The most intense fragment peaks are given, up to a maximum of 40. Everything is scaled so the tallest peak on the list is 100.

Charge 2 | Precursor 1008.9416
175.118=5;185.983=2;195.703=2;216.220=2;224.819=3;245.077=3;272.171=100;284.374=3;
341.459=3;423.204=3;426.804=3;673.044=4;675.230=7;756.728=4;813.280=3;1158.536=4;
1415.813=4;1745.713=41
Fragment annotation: y1 +R = 175.118 | y2 +P = 272.171 | y10 = 1158.536 | b5 = 675.230 | b15 = 1745.713 | ED internal = 245.077
Ranking:
#1 (ac)-MEDQEALGFEHMGLDPR | good, 90%
Elemental formula: C85H129N23O30S2
Monoisotopic mass: 2015.8717 Da
Precursor error: -1.5 ppm
Species: Mus musculus

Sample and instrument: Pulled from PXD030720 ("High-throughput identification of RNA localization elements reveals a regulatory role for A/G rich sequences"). The biological material was derived from Mus musculus. Recorded for this sample: material: RNA pull-down eluate from differentiated neuronal cell lysate; extract: desthiobiotinylated RNA affinity purification. Proteolytic enzyme: trypsin. Spectrometer: Q Exactive HF. Processing: isotope clusters collapsed and converted to charge 1; other peaks left as measured.